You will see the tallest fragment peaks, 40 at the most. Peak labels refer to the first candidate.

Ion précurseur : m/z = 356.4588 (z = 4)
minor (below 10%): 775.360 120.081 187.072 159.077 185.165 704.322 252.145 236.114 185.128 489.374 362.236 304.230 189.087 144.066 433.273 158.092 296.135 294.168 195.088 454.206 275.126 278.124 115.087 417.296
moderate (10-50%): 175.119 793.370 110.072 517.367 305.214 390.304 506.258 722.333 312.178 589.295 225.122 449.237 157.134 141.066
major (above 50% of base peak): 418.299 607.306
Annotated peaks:
175.119 y1+
312.178 y2+
449.237 y3+
225.122 y3++
506.258 y4+
607.306 y5+
722.333 y6+
793.370 y7+
418.299 b1+
517.367 b2+
158.092 y1-NH3+
294.168 y2-H2O+
589.295 y5-H2O+
704.322 y6-H2O+
775.360 y7-H2O+
390.304 a1+
489.374 a2+
141.066 TG-H2O internal
157.134 IA-CO internal
159.077 TG internal
185.128 IA internal
187.072 AD internal
195.088 GH internal
275.126 HH internal
278.124 TGH-H2O internal
296.135 TGH internal
110.072 imm. H
305.214 cleaved tag
What it could be:
1. [TMTpro]-LVIADTGHHR (99%)
Calculated monoisotopic mass: 1421.8064 Da; Precursor error: -0.2 ppm; Matched intensity: 92%; Bonds covered: 9 of 9; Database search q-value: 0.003; Source protein: NHL repeat-containing protein 2 (NHLRC2, Q8NBF2); Position in protein: 238-247; Species: Homo sapiens; Precursor neutral mass: 1421.806 Da; Residues whose order the peaks leave open: none

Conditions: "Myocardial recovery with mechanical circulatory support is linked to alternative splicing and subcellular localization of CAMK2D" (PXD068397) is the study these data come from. Sample origin: Homo sapiens. Digestion enzyme: trypsin. The measurements were made on Q Exactive HF-X. Processing: isotope clusters collapsed and converted to charge 1; other peaks left as measured.